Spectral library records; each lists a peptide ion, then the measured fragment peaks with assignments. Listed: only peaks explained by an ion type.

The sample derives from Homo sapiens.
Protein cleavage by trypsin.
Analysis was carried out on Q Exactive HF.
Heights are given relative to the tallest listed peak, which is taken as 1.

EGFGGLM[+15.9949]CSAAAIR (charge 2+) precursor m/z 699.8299
120.081	1.00 imm. F
143.118	0.22 int. GL-CO
159.077	0.04 a2
169.061	0.10 b2-H2O
171.113	0.07 int. GL
175.119	0.30 y1
177.102	0.06 int. GF-CO
187.071	0.24 b2
205.098	0.06 int. GF
228.135	0.11 int. GGL
251.052	0.04 int. M[+15.9949]C
261.128	0.03 int. LM[+15.9949]
262.117	0.10 int. GFG
271.177	0.03 y2-NH3
288.202	0.10 y2
316.129	0.13 b3-H2O
318.149	0.04 int. GLM[+15.9949]
359.241	0.14 y3
373.151	0.17 b4-H2O
375.171	0.03 int. GGLM[+15.9949]
387.700	0.06 y8-CH4SO^2
419.699	0.09 y8^2
430.174	0.34 b5-H2O
430.279	0.14 y4
444.240	0.03 y9-CH4SO^2
476.239	0.04 y9^2
533.268	0.08 y11^2
543.256	0.10 b6-H2O
588.347	0.31 y6
606.797	0.04 y12^2
690.286	0.04 b7-H2O
691.357	0.82 y7
774.393	0.65 y8-CH4SO
838.392	0.60 y8
887.477	0.18 y9-CH4SO
944.500	0.25 y10-CH4SO
951.479	0.13 y9
1001.520	0.40 y11-CH4SO
1008.497	0.19 y10
1065.517	0.30 y11
Reliability: confident, 99%

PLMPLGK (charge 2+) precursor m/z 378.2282
129.102	0.22 y1-H2O
130.086	0.12 y1-NH3
147.113	0.12 y1
183.149	1.00 a2
186.124	0.10 y2-H2O
187.107	0.03 y2-NH3
201.106	0.04 int. MP-CO
204.134	0.50 y2
211.144	0.64 b2
217.137	0.04 int. LM-CO
229.101	0.05 int. MP
245.132	0.05 int. LM
268.166	0.11 int. PLG
317.219	0.14 y3
324.175	0.04 b3-H2O
342.185	0.23 b3
396.261	0.06 y4-H2O
399.206	0.04 int. MPLG
411.244	0.01 a4
414.271	0.81 y4
439.237	0.06 b4
545.312	0.37 y5
658.396	0.20 y6
Reliability: confident, 99%

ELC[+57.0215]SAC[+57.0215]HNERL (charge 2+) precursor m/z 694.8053
110.071	0.99 imm. H
112.087	0.27 imm. R-NH3
133.043	1.00 imm. C(cam)
215.139	0.98 a2
225.124	0.20 b2-H2O
243.135	0.24 b2
288.203	0.55 y2
385.155	0.19 b3-H2O
414.696	0.18 y6^2
531.292	0.28 y4
573.740	0.61 y9^2
651.316	0.19 y5-NH3
668.354	0.45 y5
828.382	0.74 y6
899.419	0.58 y7
986.452	0.98 y8
1146.481	0.79 y9
Reliability: confident, 99%